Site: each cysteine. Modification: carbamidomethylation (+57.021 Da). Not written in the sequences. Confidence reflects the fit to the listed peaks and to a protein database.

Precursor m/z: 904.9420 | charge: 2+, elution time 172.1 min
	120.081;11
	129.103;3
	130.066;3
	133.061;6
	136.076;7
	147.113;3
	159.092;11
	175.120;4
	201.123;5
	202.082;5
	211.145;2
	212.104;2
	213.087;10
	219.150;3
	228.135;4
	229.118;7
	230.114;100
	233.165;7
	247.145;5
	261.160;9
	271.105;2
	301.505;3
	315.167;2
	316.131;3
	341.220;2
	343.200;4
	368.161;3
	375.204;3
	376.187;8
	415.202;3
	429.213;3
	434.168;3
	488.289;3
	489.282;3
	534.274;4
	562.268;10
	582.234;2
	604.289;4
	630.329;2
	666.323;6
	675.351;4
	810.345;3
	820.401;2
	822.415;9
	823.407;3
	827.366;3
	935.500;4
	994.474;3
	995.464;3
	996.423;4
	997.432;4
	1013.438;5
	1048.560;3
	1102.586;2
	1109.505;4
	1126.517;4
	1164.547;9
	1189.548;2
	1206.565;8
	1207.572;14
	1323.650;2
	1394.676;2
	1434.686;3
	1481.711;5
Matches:
#1 DLVSACDLLGVGAEYAR [0.90]
Mods: only the fixed ones | Formula: C77H125N21O27S | Matched intensity: 13% | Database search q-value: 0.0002 | Neutral mass: 1807.869 Da | Order not shown by the fragments: D1-L2, C6-L8, G10-V11, G12-A16
Fragment assignments:
136.076: immonium Y
175.120: y1
201.123: a2
229.118: b2
666.323: y6
822.415: y8
935.500: y9
1323.650: y12
1394.676: y13
1481.711: y14

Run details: Sample details: organism: Gallus gallus; fraction: high-pH fraction 7. The proteins underwent trypsin digestion. Peptides were fragmented with HCD and the spectra were recorded on Q Exactive.